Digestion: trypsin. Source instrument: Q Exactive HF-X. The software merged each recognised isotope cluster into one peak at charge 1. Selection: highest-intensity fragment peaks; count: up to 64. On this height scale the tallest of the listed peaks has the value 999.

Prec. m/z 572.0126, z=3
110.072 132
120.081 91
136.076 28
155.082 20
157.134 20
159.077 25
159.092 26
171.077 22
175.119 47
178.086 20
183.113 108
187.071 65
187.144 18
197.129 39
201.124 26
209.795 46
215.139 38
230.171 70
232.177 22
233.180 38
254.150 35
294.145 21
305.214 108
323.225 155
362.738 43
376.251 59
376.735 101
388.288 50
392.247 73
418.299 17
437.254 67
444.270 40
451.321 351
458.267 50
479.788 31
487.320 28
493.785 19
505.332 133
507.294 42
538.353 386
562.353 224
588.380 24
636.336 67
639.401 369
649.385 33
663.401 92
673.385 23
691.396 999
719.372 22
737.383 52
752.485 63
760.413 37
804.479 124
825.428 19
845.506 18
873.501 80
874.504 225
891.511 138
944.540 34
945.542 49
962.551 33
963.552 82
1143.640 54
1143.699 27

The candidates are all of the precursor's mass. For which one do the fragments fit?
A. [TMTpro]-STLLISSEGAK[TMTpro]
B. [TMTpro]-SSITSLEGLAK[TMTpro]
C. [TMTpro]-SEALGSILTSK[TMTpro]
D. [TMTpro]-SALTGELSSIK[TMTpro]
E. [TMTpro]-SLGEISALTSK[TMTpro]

E, [TMTpro]-SLGEISALTSK[TMTpro]. The number of matched b and y ions is 2 for A, 2 for B, 6 for C, 2 for D and 11 for E.

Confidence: 0.99
Peak labels:
- int(SA), 159.08
- int(IS-H2O), 183.11
- int(GE), 187.07
- int(LT-CO), 187.14
- int(LT-H2O), 197.13
- int(IS), 201.12
- int(LT), 215.14
- whole tag, 305.21
- b1, 392.25
- y1, 451.32
- b2-H2O, 487.32
- b2, 505.33
- y2, 538.35
- b3, 562.35
- y3, 639.40
- a4, 663.40
- b4-H2O, 673.39
- b4, 691.40
- y4, 752.49
- b5, 804.48
- b6-H2O, 873.50
- b6, 891.51
- b7-H2O, 944.54
- b7, 962.55